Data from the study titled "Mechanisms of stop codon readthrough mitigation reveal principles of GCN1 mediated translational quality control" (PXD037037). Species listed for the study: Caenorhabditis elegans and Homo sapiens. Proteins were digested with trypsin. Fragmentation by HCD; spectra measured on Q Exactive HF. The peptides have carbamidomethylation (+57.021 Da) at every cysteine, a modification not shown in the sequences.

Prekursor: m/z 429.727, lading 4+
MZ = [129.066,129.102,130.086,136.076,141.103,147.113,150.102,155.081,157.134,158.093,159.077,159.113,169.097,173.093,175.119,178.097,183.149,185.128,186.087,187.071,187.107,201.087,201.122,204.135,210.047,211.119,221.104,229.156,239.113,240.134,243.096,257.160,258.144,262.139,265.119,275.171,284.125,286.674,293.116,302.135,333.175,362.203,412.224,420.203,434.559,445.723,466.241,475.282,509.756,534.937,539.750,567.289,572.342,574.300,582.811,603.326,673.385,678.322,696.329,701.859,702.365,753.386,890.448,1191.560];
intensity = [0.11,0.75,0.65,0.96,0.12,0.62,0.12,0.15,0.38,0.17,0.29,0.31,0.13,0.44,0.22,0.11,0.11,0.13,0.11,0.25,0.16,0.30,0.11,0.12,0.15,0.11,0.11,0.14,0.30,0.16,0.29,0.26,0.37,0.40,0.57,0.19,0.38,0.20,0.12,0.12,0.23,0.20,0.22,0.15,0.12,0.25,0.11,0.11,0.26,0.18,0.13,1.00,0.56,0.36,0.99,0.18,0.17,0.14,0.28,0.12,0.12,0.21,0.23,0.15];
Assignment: LAETHPDRAEAIHQK
Probability: 99%
Formula: C73H118N24O24; Calculated mass: 1714.8751 Da; Explained intensity: 36%; Protein: Spectrin alpha chain (spc-1, Q21408); Position in protein: 338-352; Measured neutral mass: 1714.879 Da; Order not fixed by the main ion series: P6-A11
Fragment ions:
  147.113 y1+ +K
  275.171 y2+ +Q
  412.224 y3+ +H
  582.811 y10++
  434.559 y11+++ +H
  701.859 y12++ +T
  534.937 y14+++ +AE
  185.128 b2+ +LA
  1191.560 b11+
  129.102 y1-H2O+
  130.086 y1-NH3+
  257.160 y2-H2O+
  258.144 y2-NH3+
  574.300 y10-NH3++
  157.134 a2+
  284.125 int. AET-H2O
  302.135 int. AET
  702.365 y12++ M+1